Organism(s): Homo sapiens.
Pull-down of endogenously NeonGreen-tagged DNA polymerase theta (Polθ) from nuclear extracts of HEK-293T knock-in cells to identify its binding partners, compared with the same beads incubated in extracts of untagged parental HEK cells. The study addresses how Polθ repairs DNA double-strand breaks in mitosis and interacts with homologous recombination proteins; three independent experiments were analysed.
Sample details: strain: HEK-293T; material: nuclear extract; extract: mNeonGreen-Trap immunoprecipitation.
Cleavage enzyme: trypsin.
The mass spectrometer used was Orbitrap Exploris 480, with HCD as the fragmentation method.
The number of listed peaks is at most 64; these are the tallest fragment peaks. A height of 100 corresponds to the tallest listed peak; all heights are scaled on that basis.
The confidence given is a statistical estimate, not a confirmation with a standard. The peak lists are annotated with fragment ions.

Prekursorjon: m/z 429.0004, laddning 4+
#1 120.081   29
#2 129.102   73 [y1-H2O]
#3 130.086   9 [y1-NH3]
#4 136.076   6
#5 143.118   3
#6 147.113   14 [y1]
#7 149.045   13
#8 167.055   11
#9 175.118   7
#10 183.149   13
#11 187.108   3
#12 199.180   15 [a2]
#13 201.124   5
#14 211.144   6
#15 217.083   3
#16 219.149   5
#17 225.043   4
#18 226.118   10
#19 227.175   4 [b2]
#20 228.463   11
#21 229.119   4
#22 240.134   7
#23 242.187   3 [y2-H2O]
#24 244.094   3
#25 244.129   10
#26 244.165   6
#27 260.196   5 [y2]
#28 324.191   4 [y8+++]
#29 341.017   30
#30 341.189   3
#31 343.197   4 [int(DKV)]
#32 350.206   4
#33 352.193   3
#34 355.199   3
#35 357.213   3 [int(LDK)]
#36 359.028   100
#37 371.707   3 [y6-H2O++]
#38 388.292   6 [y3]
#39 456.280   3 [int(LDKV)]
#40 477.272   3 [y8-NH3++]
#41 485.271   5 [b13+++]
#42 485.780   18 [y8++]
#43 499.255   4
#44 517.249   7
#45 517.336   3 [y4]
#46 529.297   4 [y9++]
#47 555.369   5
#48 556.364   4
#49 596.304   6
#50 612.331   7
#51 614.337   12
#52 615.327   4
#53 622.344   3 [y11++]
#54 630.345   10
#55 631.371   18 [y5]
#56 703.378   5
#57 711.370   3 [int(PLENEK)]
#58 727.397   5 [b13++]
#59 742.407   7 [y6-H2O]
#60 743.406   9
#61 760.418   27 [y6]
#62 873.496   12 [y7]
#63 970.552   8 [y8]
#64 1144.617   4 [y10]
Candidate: ILDKVSSPLENEKLK
Reliability: confident
Molecular formula: C76H133N19O25
Monoisotopic mass: 1711.9720 Da
Bonds covered: 12 of 14
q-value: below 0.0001
Protein match: DNA polymerase theta (POLQ, O75417)
Protein positions: 1645-1659
Taxon: Homo sapiens